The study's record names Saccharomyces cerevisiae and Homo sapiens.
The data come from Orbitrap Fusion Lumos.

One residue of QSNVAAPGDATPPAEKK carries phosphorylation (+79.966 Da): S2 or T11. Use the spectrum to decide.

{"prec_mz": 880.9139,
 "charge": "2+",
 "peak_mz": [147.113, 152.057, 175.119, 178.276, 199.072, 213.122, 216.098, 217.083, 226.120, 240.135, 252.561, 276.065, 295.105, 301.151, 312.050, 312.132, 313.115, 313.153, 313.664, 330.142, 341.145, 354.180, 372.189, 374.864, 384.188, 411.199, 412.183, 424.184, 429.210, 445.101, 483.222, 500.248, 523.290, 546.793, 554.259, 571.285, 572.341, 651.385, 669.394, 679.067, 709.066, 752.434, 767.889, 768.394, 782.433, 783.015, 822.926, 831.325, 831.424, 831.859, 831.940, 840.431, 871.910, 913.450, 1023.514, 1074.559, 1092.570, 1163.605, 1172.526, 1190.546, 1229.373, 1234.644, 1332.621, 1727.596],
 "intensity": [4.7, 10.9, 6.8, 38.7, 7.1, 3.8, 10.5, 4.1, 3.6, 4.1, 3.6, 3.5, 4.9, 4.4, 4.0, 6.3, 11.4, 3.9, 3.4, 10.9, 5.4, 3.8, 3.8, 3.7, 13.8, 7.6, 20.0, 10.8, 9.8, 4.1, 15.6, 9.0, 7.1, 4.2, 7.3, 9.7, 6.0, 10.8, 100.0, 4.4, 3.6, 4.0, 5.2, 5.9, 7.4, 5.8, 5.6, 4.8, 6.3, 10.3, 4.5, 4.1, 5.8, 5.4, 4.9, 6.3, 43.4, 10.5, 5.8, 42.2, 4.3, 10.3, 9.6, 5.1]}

It is on T11, making the peptide QSNVAAPGDAT[+79.9663]PPAEKK. b2 at 216.098, b3 at 330.142 and y11 at 1190.546: consistent with T11, not with S2.

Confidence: 0.99
Peaks accounted for: y1 at 147.113, y5 at 572.341, y6 at 669.394, y11 at 1190.546, y13 at 1332.621, b2 at 216.098, b3 at 330.142, b4 at 429.210, b5 at 500.248, b6 at 571.285, y6-H2O at 651.385, y7-H3PO4 at 752.434, y11-H3PO4 at 1092.570, y11-H2O at 1172.526, y11-H3PO4^2 at 546.793, y12-H3PO4 at 1163.605, y13-H3PO4 at 1234.644, b2-NH3 at 199.072, b3-H2O at 312.132, b3-NH3 at 313.115, b4-H2O at 411.199, b4-NH3 at 412.183, b5-NH3 at 483.222, b6-NH3 at 554.259, p-H2O^2 at 871.910, internal APG at 226.120, internal AAP at 240.135, internal SNV at 301.151, internal APGD at 341.145, internal SNVA at 372.189, internal PPAEK at 523.290